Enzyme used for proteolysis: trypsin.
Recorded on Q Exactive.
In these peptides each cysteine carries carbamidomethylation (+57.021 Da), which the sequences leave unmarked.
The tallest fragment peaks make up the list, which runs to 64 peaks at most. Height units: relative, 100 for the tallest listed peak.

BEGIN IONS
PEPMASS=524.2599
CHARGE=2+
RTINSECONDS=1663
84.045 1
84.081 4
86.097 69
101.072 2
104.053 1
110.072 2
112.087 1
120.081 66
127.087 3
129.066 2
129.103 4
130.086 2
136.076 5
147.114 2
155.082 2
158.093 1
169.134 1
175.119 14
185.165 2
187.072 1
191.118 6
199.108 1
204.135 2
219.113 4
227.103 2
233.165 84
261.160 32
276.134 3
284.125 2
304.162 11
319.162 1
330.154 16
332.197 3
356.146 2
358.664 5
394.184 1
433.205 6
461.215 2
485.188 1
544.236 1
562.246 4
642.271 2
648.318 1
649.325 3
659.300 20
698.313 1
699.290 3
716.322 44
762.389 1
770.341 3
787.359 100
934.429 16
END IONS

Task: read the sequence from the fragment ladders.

The precursor's neutral mass is 1046.505 Da, given m/z 524.2599 and charge 2+.

Take water plus a proton (19.018) as the start and read the y series from the C-terminus:
y1 175.119: +156.101 = R
y2 304.162: +129.043 = E
y3 433.205: +129.043 = E
y4 562.246: +129.041 = E
y5 659.300: +97.054 = P
y6 716.322: +57.022 = G
y7 787.359: +71.037 = A
y8 934.429: +147.070 = F
Delta (MH+ - last y): 113.08 = L/I

b series from the N-terminal end, starting value H+ (1.007):
b2 261.160: +260.153 = a gap consistent with F + L/I
b3 332.197: +71.037 = A

The peptide assignment is LFAGPEEER, for which the calculated mass is 1046.503 Da. The ladders do not distinguish L from I.

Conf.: very high
Peak annotations:
m/z 84.045: immonium E-H2O
m/z 86.097: immonium L/I
m/z 101.072: int AG-CO
m/z 112.087: immonium R-NH3
m/z 120.081: immonium F
m/z 127.087: int GP-CO
m/z 129.066: int AG
m/z 155.082: int GP
m/z 158.093: y1-NH3
m/z 175.119: y1
m/z 191.118: int FA-CO
m/z 199.108: int PE-CO
m/z 219.113: int FA
m/z 227.103: int PE
m/z 233.165: a2
m/z 261.160: b2
m/z 276.134: int FAG
m/z 284.125: int GPE
m/z 304.162: y2
m/z 330.154: y5(2+)
m/z 332.197: b3
m/z 356.146: int PEE
m/z 358.664: y6(2+)
m/z 394.184: y7(2+)
m/z 433.205: y3
m/z 485.188: int PEEE
m/z 544.236: y4-H2O
m/z 562.246: y4
m/z 642.271: y5-NH3
m/z 659.300: y5
m/z 698.313: y6-H2O
m/z 699.290: y6-NH3
m/z 716.322: y6
m/z 787.359: y7
m/z 934.429: y8